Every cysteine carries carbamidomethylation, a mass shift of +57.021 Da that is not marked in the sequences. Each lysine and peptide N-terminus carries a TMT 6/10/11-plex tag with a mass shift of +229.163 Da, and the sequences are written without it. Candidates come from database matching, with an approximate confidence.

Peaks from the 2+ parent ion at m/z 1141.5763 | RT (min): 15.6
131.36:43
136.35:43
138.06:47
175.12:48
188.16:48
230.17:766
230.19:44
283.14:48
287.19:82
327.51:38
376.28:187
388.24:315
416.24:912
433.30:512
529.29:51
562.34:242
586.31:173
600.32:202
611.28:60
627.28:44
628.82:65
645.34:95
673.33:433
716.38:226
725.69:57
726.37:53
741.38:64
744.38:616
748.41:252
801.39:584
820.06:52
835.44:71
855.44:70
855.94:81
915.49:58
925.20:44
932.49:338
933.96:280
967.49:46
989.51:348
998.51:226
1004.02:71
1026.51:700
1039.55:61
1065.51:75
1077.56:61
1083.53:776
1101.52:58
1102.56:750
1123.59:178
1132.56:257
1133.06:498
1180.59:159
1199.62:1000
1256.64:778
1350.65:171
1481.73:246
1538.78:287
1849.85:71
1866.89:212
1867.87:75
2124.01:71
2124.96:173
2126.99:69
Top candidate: GEP[+15.9949]GSAGPQGPP[+15.9949]GPSGEEGK
Est. probability: 90%
PTMs: oxidation on P3 and oxidation on P12 | Formula: C90[13C]8H154N24[15N]2O36 | Precursor error: +6.7 ppm | Cleavages seen: 17 of 19 | Protein: Collagen alpha-2(I) chain (COL1A2, P08123) | Residues: 361-380 | Protein's organism: Homo sapiens | Measured neutral mass: 2281.138 Da
Peak annotations:
376.28  y1
433.30  y2
562.34  y3
748.41  y5
835.44  y6
932.49  y7
989.51  y8
1102.56  y9
1199.62  y10
600.32  y10²⁺
1256.64  y11
628.82  y11²⁺
1481.73  y13
741.38  y13²⁺
1538.78  y14
1866.89  y18
933.96  y18²⁺
287.19  b1
416.24  b2
529.29  b3
586.31  b4
673.33  b5
744.38  b6
801.39  b7
1026.51  b9
1083.53  b10
1180.59  b11
1350.65  b13
1849.85  b18
726.37  b6-H2O
1065.51  b10-H2O
388.24  a2
645.34  a5
716.38  a6
998.51  a9
1132.56  p-H2O²⁺
1133.06  p-NH3²⁺
283.14  int. GPQ
230.17  tag ion

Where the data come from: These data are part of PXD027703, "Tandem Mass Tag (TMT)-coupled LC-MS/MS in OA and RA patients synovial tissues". The sample under study is from Homo sapiens. Cleaved with trypsin. Which instrument and fragmentation? Q Exactive and HCD.